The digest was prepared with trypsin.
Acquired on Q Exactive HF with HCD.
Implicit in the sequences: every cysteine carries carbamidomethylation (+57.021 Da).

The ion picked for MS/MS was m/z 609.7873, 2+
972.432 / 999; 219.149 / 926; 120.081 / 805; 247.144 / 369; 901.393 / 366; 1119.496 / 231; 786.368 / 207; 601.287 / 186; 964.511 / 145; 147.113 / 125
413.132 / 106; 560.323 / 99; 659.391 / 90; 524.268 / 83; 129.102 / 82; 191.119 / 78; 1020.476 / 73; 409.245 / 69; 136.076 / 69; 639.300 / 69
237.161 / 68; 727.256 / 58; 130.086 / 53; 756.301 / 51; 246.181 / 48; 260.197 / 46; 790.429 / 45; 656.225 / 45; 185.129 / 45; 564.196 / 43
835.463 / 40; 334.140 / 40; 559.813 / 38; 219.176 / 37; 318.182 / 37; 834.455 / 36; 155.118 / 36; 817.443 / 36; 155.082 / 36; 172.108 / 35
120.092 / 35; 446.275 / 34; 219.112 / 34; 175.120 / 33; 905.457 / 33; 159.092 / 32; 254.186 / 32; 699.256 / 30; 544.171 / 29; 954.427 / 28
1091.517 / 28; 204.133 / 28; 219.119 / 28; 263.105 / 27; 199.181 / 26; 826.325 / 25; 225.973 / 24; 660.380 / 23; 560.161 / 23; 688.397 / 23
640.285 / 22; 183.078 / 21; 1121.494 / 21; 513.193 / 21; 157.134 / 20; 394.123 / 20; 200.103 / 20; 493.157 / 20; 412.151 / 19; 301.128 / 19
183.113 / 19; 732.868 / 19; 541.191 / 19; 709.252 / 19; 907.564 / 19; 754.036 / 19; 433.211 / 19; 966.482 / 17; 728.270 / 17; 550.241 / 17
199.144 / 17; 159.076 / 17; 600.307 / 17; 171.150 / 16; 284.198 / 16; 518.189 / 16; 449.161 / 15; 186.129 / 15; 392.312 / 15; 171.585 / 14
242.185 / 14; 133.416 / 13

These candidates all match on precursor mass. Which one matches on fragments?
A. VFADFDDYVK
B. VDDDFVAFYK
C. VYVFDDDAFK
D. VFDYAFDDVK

VFADFDDYVK, labeled A.

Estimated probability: 99%
What each peak is: 120.08 F immonium, 129.10 y1-H2O, 130.09 y1-NH3, 136.08 Y immonium, 147.11 y1, 191.12 int(FA-CO), 219.11 int(FA), 219.15 a2, 246.18 y2, 247.14 b2, 318.18 b3, 334.14 int(FAD), 394.12 int(DDY), 409.25 y3, 433.21 b4, 493.16 int(DFDD), 524.27 y4, 541.19 int(FDDY), 639.30 y5, 786.37 y6, 901.39 y7, 954.43 y8-H2O, 972.43 y8, 1119.50 y9
Apparently also in the isolation window: QADDMVNWLK/2 at m/z 610.29, with 200.10 b2, 260.20 y2, 446.28 y3, 659.39 y5, 790.43 y6, 905.46 y7, 1020.48 y8, 1091.52 y9